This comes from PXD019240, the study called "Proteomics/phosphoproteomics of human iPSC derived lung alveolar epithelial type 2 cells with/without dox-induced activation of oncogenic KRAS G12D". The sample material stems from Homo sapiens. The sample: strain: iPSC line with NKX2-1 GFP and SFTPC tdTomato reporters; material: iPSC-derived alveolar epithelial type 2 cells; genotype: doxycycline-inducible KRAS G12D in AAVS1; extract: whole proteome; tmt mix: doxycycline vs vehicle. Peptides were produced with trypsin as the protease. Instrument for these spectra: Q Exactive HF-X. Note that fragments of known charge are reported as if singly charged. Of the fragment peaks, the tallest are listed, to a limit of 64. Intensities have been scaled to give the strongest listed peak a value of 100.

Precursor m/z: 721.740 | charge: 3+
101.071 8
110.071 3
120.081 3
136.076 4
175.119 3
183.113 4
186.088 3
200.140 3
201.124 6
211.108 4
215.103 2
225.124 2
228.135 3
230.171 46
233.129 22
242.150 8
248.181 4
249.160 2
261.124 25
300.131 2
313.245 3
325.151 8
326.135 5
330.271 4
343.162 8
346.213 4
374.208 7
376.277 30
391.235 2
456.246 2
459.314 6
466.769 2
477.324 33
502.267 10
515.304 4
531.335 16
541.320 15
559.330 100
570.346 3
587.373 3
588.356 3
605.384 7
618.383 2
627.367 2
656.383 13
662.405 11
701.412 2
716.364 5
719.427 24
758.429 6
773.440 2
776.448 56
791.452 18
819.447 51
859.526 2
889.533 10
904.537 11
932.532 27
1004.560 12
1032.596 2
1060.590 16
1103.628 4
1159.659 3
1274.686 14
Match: (tmt)-TK(succ)PYIQVDIGGGQTK(tmt)
Confidence: 90%
Elemental formula: C91[13C]8H161N21[15N]2O30
Theoretical neutral mass: 2162.1989 Da
Explained intensity: 90%
Organism: Homo sapiens
Neutral mass: 2162.198 Da
Annotated peaks: y1 at 376.28 | y2 at 477.32 | y3 at 605.38 | y4 at 662.41 | y5 at 719.43 | y6 at 776.45 | y7 at 889.53 | y8 at 1004.56 | y9 at 1103.63 | b2 at 559.33 | b3 at 656.38 | b4 at 819.45 | b5 at 932.53 | b5^2 at 466.77 | b6 at 1060.59 | b7 at 1159.66 | b8 at 1274.69 | y2-18 at 459.31 | y3-18 at 587.37 | y3-17 at 588.36 | y5-18 at 701.41 | b2-18 at 541.32 | a2 at 531.34 | a4 at 791.45 | a5 at 904.54 | a6 at 1032.60 | internal-GQ at 186.09 | internal-QV-28 at 200.14 | internal-VD at 215.10 | internal-QV at 228.14 | internal-PY-28 at 233.13 | internal-IQ at 242.15 | internal-PY at 261.12 | internal-GGGQ at 300.13 | internal-QVD at 343.16 | internal-PYI at 374.21 | internal-IQVD at 456.25 | internal-PYIQ at 502.27 | internal-PYIQVD at 716.36 | Q immonium at 101.07 | Y immonium at 136.08 | cleaved tag at 230.17